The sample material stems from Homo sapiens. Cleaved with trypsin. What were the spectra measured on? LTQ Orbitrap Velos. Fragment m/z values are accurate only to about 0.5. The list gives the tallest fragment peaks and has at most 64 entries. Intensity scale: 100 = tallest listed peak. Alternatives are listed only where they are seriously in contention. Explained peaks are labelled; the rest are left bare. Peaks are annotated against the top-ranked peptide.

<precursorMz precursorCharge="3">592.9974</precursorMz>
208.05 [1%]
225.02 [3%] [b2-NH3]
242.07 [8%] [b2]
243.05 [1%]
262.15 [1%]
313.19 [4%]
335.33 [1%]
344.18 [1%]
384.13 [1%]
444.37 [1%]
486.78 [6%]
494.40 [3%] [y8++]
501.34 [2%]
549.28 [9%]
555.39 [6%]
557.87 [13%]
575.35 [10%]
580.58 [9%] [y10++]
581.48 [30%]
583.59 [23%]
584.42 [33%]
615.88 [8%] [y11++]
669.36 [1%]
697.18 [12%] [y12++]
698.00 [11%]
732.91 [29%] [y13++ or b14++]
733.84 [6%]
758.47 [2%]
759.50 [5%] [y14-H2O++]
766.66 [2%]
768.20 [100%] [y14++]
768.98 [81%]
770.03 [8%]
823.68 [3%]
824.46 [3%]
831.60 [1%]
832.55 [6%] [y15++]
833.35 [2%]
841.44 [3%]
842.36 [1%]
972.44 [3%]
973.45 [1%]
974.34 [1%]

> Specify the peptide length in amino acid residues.
16 residues in total.

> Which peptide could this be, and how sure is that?
LQAAYAGDK[Label:2H(4)]ADDIQK[Label:2H(4)]R[Label:13C(6)], probability 0.99

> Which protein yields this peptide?
Spectrin beta chain, non-erythrocytic 1 (SPTBN1, Q01082), residues 1870 to 1885.